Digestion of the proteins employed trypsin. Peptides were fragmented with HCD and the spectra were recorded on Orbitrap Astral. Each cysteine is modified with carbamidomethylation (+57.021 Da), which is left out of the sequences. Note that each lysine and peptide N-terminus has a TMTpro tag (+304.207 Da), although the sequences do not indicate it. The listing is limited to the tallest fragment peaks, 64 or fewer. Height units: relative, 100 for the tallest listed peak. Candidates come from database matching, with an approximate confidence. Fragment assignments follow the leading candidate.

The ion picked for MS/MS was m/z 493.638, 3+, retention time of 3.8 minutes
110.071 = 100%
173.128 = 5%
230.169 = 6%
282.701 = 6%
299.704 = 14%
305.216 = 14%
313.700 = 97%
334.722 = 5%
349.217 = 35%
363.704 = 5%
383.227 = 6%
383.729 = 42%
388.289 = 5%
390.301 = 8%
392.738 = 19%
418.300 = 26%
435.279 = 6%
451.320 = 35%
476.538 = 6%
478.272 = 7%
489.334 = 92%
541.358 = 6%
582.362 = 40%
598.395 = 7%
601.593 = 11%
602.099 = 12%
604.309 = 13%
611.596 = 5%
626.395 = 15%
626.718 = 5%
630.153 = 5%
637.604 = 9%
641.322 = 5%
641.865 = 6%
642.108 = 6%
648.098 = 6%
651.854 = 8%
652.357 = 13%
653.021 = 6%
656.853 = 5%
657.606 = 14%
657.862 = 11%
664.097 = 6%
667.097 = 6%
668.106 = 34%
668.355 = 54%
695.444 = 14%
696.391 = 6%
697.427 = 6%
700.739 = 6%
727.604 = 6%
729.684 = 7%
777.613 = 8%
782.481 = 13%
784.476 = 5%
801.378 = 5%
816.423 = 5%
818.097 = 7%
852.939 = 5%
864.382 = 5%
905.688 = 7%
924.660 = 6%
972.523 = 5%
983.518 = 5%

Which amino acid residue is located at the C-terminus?
Lysine (K)

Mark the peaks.
m/z 451.320: y1
m/z 582.362: y2
m/z 695.444: y3
m/z 782.481: y4
m/z 418.300: b1
m/z 489.334: b2
m/z 626.395: b3
m/z 313.700: b3++
m/z 697.427: b4
m/z 349.217: b4++
m/z 784.476: b5
m/z 392.738: b5++
m/z 383.227: y4-NH3++
m/z 383.729: b5-H2O++
m/z 390.301: a1
m/z 598.395: a3
m/z 110.071: immonium H
m/z 305.216: tag ion

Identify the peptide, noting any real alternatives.
LAHASIMK (confidence 0.99)

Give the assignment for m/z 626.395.
For m/z 626.395, the assignment is b3: the first 3 residues (LAH), charge 1+.

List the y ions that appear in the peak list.
y1, y2, y3 and y4.

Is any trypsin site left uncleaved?
No.

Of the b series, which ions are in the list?
b1, b2, b3, b4 and b5.